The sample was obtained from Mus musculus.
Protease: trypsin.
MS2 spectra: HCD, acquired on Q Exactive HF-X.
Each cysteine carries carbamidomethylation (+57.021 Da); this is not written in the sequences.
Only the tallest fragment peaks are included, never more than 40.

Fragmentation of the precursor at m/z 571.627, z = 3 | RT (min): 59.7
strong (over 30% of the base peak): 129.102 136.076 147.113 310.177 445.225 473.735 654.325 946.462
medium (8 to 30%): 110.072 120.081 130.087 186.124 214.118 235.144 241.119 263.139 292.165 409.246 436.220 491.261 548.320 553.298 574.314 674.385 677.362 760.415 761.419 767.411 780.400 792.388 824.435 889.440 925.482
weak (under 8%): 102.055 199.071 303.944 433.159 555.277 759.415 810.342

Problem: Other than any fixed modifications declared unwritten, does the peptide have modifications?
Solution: No modifications to list.

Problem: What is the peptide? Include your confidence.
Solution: KAFSGYLGPDESKWK
Chance of being right: 99%

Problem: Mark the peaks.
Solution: 136.076 is immonium Y | 654.325 is b6 | 129.102 is y1-H2O | 946.462 is y8 | 445.225 is y7^2+ | 147.113 is y1 | 473.735 is y8^2+ | 889.440 is y7 | 792.388 is y6 | 130.087 is y1-NH3 | 767.411 is b7 | 677.362 is y5 | 491.261 is b5 | 824.435 is b8 | 436.220 is y7-H2O^2+ | 548.320 is y4 | 120.081 is immonium F | 102.055 is immonium E